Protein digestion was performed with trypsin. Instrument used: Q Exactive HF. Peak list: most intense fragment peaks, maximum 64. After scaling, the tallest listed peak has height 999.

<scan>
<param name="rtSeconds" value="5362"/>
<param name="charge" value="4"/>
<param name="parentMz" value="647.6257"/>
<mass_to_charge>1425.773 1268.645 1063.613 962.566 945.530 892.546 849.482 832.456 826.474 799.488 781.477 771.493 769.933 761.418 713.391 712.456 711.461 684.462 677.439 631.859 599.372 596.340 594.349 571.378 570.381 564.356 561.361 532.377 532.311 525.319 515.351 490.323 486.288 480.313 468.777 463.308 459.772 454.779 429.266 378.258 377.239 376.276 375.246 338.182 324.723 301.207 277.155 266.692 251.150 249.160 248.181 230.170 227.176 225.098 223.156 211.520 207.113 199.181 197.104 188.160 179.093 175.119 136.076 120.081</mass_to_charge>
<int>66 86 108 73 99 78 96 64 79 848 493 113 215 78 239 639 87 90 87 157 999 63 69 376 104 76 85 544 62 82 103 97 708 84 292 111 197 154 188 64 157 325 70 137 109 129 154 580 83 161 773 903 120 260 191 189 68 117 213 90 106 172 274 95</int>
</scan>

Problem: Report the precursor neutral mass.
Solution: The expression (m/z − 1.00728) × 4 evaluates to 2586.474 Da.

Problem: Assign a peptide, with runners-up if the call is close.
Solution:
1. (tmt)-AQGLISHIIYAQTLAMDK(tmt)R: 99%

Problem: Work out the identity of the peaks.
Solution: 136.076 imm Y; 175.119 y1+; 197.104 internal SH-CO; 199.181 internal LI-CO; 223.156 internal HI-CO; 225.098 internal SH; 227.176 internal LI; 230.170 cleaved tag; 249.160 internal IY-CO; 251.150 internal HI; 266.692 y2++; 277.155 internal IY; 301.207 b1+; 338.182 internal ISH; 429.266 b2+; 459.772 b7-H2O++; 468.777 b7++; 486.288 b3+; 515.351 y2-NH3+; 525.319 b8++; 532.311 y7++; 532.377 y2+; 571.378 a4+; 596.340 y8++; 599.372 b4+; 631.859 y9++; 684.462 a5+; 712.456 b5+; 713.391 y10++; 761.418 y4-NH3+; 769.933 y11++; 771.493 a6+; 781.477 b6-H2O+; 799.488 b6+; 826.474 y12++; 832.456 y5-NH3+; 849.482 y5+; 962.566 y6+; 1063.613 y7+; 1425.773 y10+